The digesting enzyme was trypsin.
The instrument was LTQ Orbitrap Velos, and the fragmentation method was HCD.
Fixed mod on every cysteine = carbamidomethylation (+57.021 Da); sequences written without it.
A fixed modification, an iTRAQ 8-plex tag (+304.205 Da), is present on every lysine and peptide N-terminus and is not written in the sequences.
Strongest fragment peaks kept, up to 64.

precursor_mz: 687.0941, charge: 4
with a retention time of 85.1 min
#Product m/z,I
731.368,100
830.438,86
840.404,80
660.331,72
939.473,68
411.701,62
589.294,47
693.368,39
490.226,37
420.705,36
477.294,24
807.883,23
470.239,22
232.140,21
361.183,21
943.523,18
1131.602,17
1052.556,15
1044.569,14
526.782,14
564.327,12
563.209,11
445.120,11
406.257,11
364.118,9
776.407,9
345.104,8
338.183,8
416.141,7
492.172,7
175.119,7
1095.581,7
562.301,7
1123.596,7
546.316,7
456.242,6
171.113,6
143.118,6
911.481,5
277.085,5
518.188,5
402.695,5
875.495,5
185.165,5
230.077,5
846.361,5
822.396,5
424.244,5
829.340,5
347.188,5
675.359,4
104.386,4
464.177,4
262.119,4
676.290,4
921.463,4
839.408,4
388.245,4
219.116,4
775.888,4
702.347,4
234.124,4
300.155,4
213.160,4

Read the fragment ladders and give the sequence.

Charge 4+ and m/z 687.0941 put the neutral mass of the precursor at 2744.347 Da.

y series (read from the C-terminus; start 19.018, water plus a proton):
y1 175.119: +156.101 = R
y2 232.140: +57.021 = G
y3 361.183: +129.043 = E
y4 490.226: +129.043 = E
y5 589.294: +99.068 = V
y6 660.331: +71.037 = A
y7 731.368: +71.037 = A
y8 830.438: +99.070 = V
y9 943.523: +113.085 = L/I
y10 1044.569: +101.046 = T
y11 1131.602: +87.033 = S
End of the y ladder to MH+: 1613.75 = an unread stretch

b-ion series, N-terminus onward, starting at 1.007 (a proton):
b1 406.257: +405.250 = T with the terminal +304.21
b2 477.294: +71.037 = A
b3 564.327: +87.033 = S
b4 693.368: +129.041 = E
b5 840.404: +147.036 = M(+15.99)
b6 939.473: +99.069 = V
b7 1052.556: +113.083 = L/I
b8 1123.596: +71.040 = A

b 1123.596 plus y 1131.602 differs from the neutral mass plus two protons by 491.16 = an unread stretch

From these steps alone: TASEM[+15.9949]VLA[491.16]STLVAAVEEGR. L = Leu or Ile.

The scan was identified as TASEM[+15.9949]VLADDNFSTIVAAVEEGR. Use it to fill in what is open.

DDNF weighs 491.165, for the gap of 491.16.
Calculated mass 2744.348 Da; observed 2744.347 Da.

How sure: very strong, 99%
Marked peaks:
| m/z | ion |
|---|---|
| 143.12 | internal VA-CO |
| 171.11 | internal VA |
| 175.12 | y1 |
| 185.17 | internal VL-CO |
| 213.16 | internal VL |
| 230.08 | internal DN |
| 232.14 | y2 |
| 234.12 | internal NF-CO |
| 262.12 | internal NF |
| 277.09 | internal EM[+15.9949] |
| 300.16 | internal LAD |
| 345.10 | internal DDN |
| 361.18 | y3 |
| 364.12 | internal SEM[+15.9949] |
| 406.26 | b1 |
| 416.14 | internal ADDN |
| 464.18 | internal DNFS |
| 477.29 | b2 |
| 490.23 | y4 |
| 492.17 | internal DDNF |
| 546.32 | b3-H2O |
| 564.33 | b3 |
| 589.29 | y5 |
| 660.33 | y6 |
| 675.36 | b4-H2O |
| 693.37 | b4 |
| 731.37 | y7 |
| 776.41 | b5-CH4SO |
| 822.40 | b5-H2O |
| 830.44 | y8 |
| 840.40 | b5 |
| 911.48 | a6 |
| 921.46 | b6-H2O |
| 939.47 | b6 |
| 943.52 | y9 |
| 1044.57 | y10 |
| 1052.56 | b7 |
| 1123.60 | b8 |
| 1131.60 | y11 |